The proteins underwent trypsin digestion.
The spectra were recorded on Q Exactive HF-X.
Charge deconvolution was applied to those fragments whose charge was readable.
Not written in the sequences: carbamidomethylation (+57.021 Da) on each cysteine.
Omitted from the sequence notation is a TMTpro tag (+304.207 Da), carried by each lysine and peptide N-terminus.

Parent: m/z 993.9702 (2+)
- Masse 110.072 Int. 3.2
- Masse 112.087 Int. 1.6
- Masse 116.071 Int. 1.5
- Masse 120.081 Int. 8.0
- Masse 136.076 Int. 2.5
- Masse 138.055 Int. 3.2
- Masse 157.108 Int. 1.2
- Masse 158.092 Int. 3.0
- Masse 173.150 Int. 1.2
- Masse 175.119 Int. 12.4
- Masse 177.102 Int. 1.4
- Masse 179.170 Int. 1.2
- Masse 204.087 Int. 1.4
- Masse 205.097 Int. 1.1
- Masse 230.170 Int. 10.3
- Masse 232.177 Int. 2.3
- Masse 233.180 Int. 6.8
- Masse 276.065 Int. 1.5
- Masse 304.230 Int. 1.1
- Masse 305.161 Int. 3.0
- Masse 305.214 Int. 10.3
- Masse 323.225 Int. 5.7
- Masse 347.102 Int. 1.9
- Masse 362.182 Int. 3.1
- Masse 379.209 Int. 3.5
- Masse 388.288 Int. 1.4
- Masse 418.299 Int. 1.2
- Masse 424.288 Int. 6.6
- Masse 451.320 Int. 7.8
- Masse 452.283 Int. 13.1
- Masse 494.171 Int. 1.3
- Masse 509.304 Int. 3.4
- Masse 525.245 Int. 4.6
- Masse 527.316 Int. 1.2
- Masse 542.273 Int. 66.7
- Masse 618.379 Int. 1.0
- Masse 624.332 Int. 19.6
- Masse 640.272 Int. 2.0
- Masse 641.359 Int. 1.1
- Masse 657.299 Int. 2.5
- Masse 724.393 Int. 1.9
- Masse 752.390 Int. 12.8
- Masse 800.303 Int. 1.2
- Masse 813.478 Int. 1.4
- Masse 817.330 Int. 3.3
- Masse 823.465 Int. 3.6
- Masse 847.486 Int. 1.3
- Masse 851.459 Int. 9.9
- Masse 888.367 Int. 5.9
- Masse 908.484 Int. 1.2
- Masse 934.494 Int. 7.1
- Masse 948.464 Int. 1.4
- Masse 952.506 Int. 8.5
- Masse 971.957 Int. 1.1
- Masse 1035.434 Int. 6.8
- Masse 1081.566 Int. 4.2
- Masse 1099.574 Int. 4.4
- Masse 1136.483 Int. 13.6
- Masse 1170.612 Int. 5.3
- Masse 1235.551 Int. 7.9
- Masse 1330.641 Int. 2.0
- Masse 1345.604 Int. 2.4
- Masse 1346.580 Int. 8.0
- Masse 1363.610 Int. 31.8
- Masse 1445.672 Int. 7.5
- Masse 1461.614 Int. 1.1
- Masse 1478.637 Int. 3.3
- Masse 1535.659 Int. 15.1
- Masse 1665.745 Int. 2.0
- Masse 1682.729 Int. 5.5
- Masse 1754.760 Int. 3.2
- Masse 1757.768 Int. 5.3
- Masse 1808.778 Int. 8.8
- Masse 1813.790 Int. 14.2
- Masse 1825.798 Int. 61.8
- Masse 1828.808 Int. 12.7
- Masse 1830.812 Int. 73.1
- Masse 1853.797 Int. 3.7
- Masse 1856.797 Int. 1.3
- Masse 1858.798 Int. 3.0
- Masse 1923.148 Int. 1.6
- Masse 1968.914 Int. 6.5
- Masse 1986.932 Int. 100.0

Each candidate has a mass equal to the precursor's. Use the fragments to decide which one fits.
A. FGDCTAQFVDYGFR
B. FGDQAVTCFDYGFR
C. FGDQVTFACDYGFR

Candidate C: FGDQVTFACDYGFR. Matched b and y ions by option: 13 for A, 15 for B and 23 for C.

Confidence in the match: almost certain, 99%
Fragment assignments: imm. R-NH3 at 112.087, imm. F at 120.081, imm. Y at 136.076, y1-H2O+ at 157.108, y1-NH3+ at 158.092, y1+ at 175.119, int GF-CO at 177.102, int GF at 205.097, int CD at 276.065, y2-NH3+ at 305.161, tag ion at 305.214, int ACD at 347.102, y3-NH3+ at 362.182, y3+ at 379.209, a1+ at 424.288, b1+ at 452.283, int FACD at 494.171, b2+ at 509.304, y4-NH3+ at 525.245, y4+ at 542.273, b3+ at 624.332, y5-NH3+ at 640.272, y5+ at 657.299, a4+ at 724.393, b4+ at 752.390, y6-NH3+ at 800.303, y6+ at 817.330, a5+ at 823.465, b5+ at 851.459, y7+ at 888.367, b6-H2O+ at 934.494, b6+ at 952.506, y8+ at 1035.434, b7-H2O+ at 1081.566, b7+ at 1099.574, y9+ at 1136.483, b8+ at 1170.612, y10+ at 1235.551, b9+ at 1330.641, y11-H2O+ at 1345.604, y11-NH3+ at 1346.580, y11+ at 1363.610, b10+ at 1445.672, y12-NH3+ at 1461.614, y12+ at 1478.637, y13+ at 1535.659, b12+ at 1665.745, precursor+ at 1986.932